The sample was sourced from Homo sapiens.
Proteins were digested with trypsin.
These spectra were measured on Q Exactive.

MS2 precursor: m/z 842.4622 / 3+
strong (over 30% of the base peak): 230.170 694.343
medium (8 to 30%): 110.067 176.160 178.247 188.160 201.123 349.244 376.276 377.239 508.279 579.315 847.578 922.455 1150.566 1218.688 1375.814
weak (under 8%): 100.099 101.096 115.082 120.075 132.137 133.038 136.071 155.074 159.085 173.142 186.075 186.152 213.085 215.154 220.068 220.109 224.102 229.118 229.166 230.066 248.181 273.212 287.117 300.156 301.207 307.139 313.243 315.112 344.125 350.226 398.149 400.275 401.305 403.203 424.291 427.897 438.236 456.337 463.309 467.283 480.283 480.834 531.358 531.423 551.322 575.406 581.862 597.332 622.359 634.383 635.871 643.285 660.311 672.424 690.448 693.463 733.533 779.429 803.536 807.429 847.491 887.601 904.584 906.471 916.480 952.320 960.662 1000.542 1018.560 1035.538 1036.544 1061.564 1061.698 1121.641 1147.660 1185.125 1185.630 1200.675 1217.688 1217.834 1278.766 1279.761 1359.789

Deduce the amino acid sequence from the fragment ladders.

The neutral mass calculated from the precursor m/z 842.4622 and charge 3+ is 2524.365 Da.

y ladder (C-terminus first), start = water + proton (19.018):
y1 376.276: +357.258 = K(+229.16)
y2 733.533: +357.257 = K(+229.16)
y3 847.578: +114.045 = N
y4 960.662: +113.084 = L/I
y? 1278.766: +318.104 = a gap that this step does not resolve
y? 1375.814: +97.048 = P
What is left from the last y ion to MH+: 1149.56 = a gap that this step does not resolve

Start at 1.007 (a proton) and follow the b series from the N-terminus:
b1 377.239: +376.232 = F with the terminal +229.16
b2 508.279: +131.040 = M
b3 579.315: +71.036 = A
b4 694.343: +115.028 = D
b5 807.429: +113.086 = L/I
b6 922.455: +115.026 = D
b7 1035.538: +113.083 = L/I
b8 1150.566: +115.028 = D

That gives (+229.16)-FMADLDLDP[gap 318.104]LNK(+229.16)K(+229.16); these steps do not settle the rest. Any L could be I.

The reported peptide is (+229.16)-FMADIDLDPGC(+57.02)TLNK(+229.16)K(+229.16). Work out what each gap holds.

318.104 = GC(+57.02)T (calculated 318.100)
The whole peptide comes to 2524.364 Da, against 2524.365 measured.

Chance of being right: 99%
Peak identities:
| m/z | ion |
|---|---|
| 201.123 | int DI-28 |
| 213.085 | int DP |
| 229.118 | int DI |
| 230.170 | cleaved tag |
| 300.156 | int ADI |
| 315.112 | int PGC(+57.02) |
| 349.244 | a1 |
| 376.276 | y1 |
| 377.239 | b1 |
| 424.291 | y3^2 |
| 480.283 | a2 |
| 480.834 | y4^2 |
| 508.279 | b2 |
| 531.358 | y5^2 |
| 551.322 | a3 |
| 579.315 | b3 |
| 643.285 | int PGC(+57.02)TLN |
| 694.343 | b4 |
| 733.533 | y2 |
| 779.429 | a5 |
| 807.429 | b5 |
| 847.578 | y3 |
| 922.455 | b6 |
| 960.662 | y4 |
| 1000.542 | y14-18^2 |
| 1035.538 | b7 |
| 1150.566 | b8 |
| 1278.766 | y7 |
| 1375.814 | y8 |